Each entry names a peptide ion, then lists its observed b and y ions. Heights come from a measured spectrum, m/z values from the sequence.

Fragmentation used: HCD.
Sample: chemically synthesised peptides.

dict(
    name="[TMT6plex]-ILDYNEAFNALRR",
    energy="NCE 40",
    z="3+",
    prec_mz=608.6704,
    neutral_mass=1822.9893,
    peaks=[(175.119, 59, "y1+"), (222.656, 1, "y3++"), (258.174, 4, "y4++"), (315.196, 4, "y5++"), (331.220, 3, "y2+"), (343.254, 26, "b1+"), (388.730, 6, "y6++"), (424.248, 21, "y7++"), (444.304, 3, "y3+"), (456.338, 18, "b2+"), (488.770, 3, "y8++"), (515.341, 4, "y4+"), (545.791, 3, "y9++"), (571.365, 100, "b3+"), (627.323, 33, "y10++"), (629.384, 6, "y5+"), (684.836, 4, "y11++"), (734.429, 37, "b4+"), (741.378, 9, "y12++"), (776.453, 6, "y6+"), (825.446, 5, "b12++"), (847.490, 6, "y7+"), (848.472, 34, "b5+"), (976.532, 3, "y8+"), (977.514, 16, "b6+"), (1048.551, 9, "b7+"), (1090.575, 2, "y9+"), (1253.639, 1, "y10+"), (1309.663, 2, "b9+")]
)

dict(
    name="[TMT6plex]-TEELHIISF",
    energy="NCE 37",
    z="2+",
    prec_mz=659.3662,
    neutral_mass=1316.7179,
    peaks=[(166.086, 1, "y1+"), (253.118, 4, "y2+"), (420.227, 81, "b5++"), (460.260, 3, "b2+"), (476.769, 7, "b6++"), (533.311, 1, "b7++"), (576.827, 1, "b8++"), (589.303, 28, "b3+"), (616.345, 2, "y5+"), (702.387, 100, "b4+"), (729.429, 1, "y6+"), (839.446, 18, "b5+"), (952.530, 1, "b6+")]
)

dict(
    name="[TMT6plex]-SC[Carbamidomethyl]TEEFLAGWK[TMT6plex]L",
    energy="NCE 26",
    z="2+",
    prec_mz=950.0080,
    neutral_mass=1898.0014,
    peaks=[(317.202, 12, "b1+"), (477.233, 8, "b2+"), (489.360, 23, "y2+"), (578.281, 5, "b3+"), (675.439, 11, "y3+"), (707.323, 18, "b4+"), (732.461, 36, "y4+"), (803.498, 24, "y5+"), (836.366, 23, "b5+"), (884.461, 100, "b11++"), (916.582, 14, "y6+"), (983.434, 13, "b6+"), (1063.650, 12, "y7+"), (1096.518, 15, "b7+"), (1167.555, 19, "b8+"), (1192.693, 10, "y8+"), (1224.577, 6, "b9+"), (1410.656, 6, "b10+"), (1422.783, 5, "y10+"), (1582.814, 3, "y11+")]
)

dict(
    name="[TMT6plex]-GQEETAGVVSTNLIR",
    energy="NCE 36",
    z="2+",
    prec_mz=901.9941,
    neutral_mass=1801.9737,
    peaks=[(175.119, 100, "y1+"), (287.192, 45, "b1+"), (288.203, 18, "y2+"), (401.287, 14, "y3+"), (415.250, 45, "b2+"), (544.293, 45, "b3+"), (616.378, 9, "y5+"), (673.335, 45, "b4+"), (703.410, 14, "y6+"), (758.902, 5, "y14++"), (774.383, 27, "b5+"), (802.478, 14, "y7+"), (845.420, 23, "b6+"), (901.547, 5, "y8+"), (958.568, 18, "y9+"), (1001.510, 45, "b8+"), (1029.605, 18, "y10+"), (1100.578, 18, "b9+"), (1130.653, 23, "y11+"), (1259.695, 14, "y12+"), (1388.738, 5, "y13+")]
)

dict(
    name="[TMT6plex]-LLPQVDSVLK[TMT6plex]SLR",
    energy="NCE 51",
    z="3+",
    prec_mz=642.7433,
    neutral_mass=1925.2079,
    peaks=[(175.119, 34, "y1+"), (288.203, 5, "y2+"), (343.254, 100, "b1+"), (375.235, 7, "y3+"), (423.292, 1, "y5++"), (456.338, 88, "b2+"), (516.342, 7, "y7++"), (553.391, 2, "b3+"), (681.450, 16, "b4+"), (687.419, 1, "y10++"), (732.493, 3, "y4+"), (735.946, 2, "y11++"), (780.518, 1, "b5+"), (845.577, 4, "y5+"), (876.555, 5, "b12++"), (895.545, 3, "b6+"), (944.645, 2, "y6+"), (982.577, 3, "b7+"), (1031.677, 9, "y7+"), (1146.704, 6, "y8+"), (1245.773, 3, "y9+"), (1373.831, 2, "y10+"), (1470.884, 2, "y11+")]
)

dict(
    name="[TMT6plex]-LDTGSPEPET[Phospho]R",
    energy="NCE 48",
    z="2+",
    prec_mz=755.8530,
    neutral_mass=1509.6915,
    peaks=[(175.119, 78, "y1+"), (343.254, 41, "b1+"), (458.281, 100, "b2+"), (559.329, 21, "b3+"), (616.350, 43, "b4+"), (703.382, 52, "b5+"), (800.435, 3, "b6+"), (929.478, 11, "b7+")]
)

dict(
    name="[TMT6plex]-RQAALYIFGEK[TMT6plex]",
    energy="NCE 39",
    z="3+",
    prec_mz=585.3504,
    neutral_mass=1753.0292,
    peaks=[(193.639, 2, "b1++"), (257.669, 3, "b2++"), (293.187, 4, "b3++"), (328.706, 19, "b4++"), (355.208, 3, "y4++"), (376.276, 40, "y1+"), (385.248, 52, "b5++"), (466.779, 100, "b6++"), (505.318, 21, "y2+"), (523.321, 35, "b7++"), (562.340, 97, "y3+"), (596.856, 9, "b8++"), (625.366, 5, "b9++"), (656.404, 12, "b4+"), (689.888, 3, "b10++"), (709.408, 82, "y4+"), (769.488, 29, "b5+"), (822.492, 14, "y5+"), (932.552, 32, "b6+"), (985.556, 4, "y6+"), (1045.636, 6, "b7+"), (1192.704, 1, "b8+")]
)

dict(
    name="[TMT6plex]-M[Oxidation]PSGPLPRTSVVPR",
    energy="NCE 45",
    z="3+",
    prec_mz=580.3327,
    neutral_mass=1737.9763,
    peaks=[(175.119, 100, "y1+"), (272.172, 73, "y2+"), (371.240, 18, "y3+"), (377.206, 27, "b1+"), (456.275, 18, "y8++"), (470.309, 14, "y4+"), (541.305, 5, "b8++"), (557.341, 36, "y5+"), (561.343, 11, "y10++"), (589.854, 43, "y11++"), (618.312, 38, "b4+"), (633.370, 9, "y12++"), (635.345, 4, "b10++"), (658.388, 59, "y6+"), (681.896, 80, "y13++"), (684.879, 3, "b11++"), (734.413, 3, "b12++"), (828.449, 3, "b6+"), (911.542, 3, "y8+"), (1178.700, 3, "y11+")]
)

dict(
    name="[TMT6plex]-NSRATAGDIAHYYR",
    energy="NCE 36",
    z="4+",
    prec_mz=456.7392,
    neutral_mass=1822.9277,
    peaks=[(175.119, 11, "y1+"), (294.177, 2, "b3++"), (319.656, 16, "y4++"), (338.182, 7, "y2+"), (344.213, 2, "b1+"), (355.174, 3, "y5++"), (380.219, 1, "b5++"), (411.716, 1, "y6++"), (415.738, 1, "b6++"), (431.245, 1, "b2+"), (444.248, 6, "b7++"), (501.246, 29, "y3+"), (501.762, 100, "b8++"), (558.304, 12, "b9++"), (593.823, 12, "b10++"), (638.305, 16, "y4+"), (709.342, 7, "y5+"), (1002.517, 4, "b8+")]
)

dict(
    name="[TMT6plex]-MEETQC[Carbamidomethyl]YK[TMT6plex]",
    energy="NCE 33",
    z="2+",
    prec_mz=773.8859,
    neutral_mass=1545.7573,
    peaks=[(361.211, 49, "b1+"), (376.276, 100, "y1+"), (490.253, 82, "b2+"), (539.339, 43, "y2+"), (619.296, 60, "b3+"), (699.370, 50, "y3+"), (720.344, 35, "b4+"), (827.428, 32, "y4+"), (848.402, 34, "b5+"), (928.476, 48, "y5+"), (1008.433, 26, "b6+"), (1057.519, 39, "y6+"), (1171.496, 20, "b7+"), (1186.561, 46, "y7+")]
)

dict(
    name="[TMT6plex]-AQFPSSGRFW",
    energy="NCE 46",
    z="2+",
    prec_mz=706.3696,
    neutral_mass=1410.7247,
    peaks=[(205.097, 14, "y1+"), (301.207, 60, "b1+"), (352.166, 12, "y2+"), (429.266, 100, "b2+"), (492.240, 2, "y8++"), (508.267, 2, "y3+"), (530.790, 2, "b8++"), (565.288, 4, "y4+"), (576.334, 53, "b3+"), (604.325, 4, "b9++"), (652.320, 4, "y5+"), (673.387, 3, "b4+"), (739.352, 3, "y6+"), (760.419, 7, "b5+"), (836.405, 15, "y7+"), (847.451, 3, "b6+"), (904.473, 5, "b7+"), (983.473, 5, "y8+"), (1111.532, 2, "y9+")]
)

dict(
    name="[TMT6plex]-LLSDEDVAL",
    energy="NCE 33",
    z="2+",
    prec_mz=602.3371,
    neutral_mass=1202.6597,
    peaks=[(132.102, 10, "y1+"), (203.139, 21, "y2+"), (343.254, 6, "b1+"), (456.338, 8, "b2+"), (543.370, 6, "b3+"), (658.397, 12, "b4+"), (787.440, 8, "b5+"), (902.467, 100, "b6+"), (1001.535, 19, "b7+"), (1072.572, 5, "b8+")]
)

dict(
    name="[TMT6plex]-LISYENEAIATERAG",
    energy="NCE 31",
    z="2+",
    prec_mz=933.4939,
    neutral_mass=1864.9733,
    peaks=[(303.178, 24, "y3+"), (343.254, 100, "b1+"), (432.220, 5, "y4+"), (456.338, 65, "b2+"), (533.268, 8, "y5+"), (543.370, 28, "b3+"), (604.305, 18, "y6+"), (706.434, 13, "b4+"), (717.389, 8, "y7+"), (788.426, 28, "y8+"), (835.476, 26, "b5+"), (860.459, 32, "b13++"), (895.978, 12, "b14++"), (917.469, 7, "y9+"), (949.519, 10, "b6+"), (1031.512, 21, "y10+"), (1078.562, 20, "b7+"), (1149.599, 24, "b8+"), (1160.554, 15, "y11+"), (1262.683, 18, "b9+"), (1323.618, 14, "y12+"), (1333.720, 8, "b10+"), (1410.650, 44, "y13+"), (1434.768, 3, "b11+"), (1523.734, 33, "y14+"), (1563.810, 3, "b12+")]
)

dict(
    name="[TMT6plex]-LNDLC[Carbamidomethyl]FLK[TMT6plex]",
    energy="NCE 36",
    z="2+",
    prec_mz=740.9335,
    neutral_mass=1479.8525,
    peaks=[(343.254, 35, "b1+"), (376.276, 59, "y1+"), (457.297, 17, "b2+"), (489.360, 29, "y2+"), (572.324, 100, "b3+"), (636.428, 24, "y3+"), (685.408, 21, "b4+"), (796.459, 33, "y4+"), (845.439, 28, "b5+"), (909.543, 57, "y5+"), (992.507, 33, "b6+"), (1024.570, 16, "y6+"), (1105.591, 29, "b7+"), (1138.613, 36, "y7+")]
)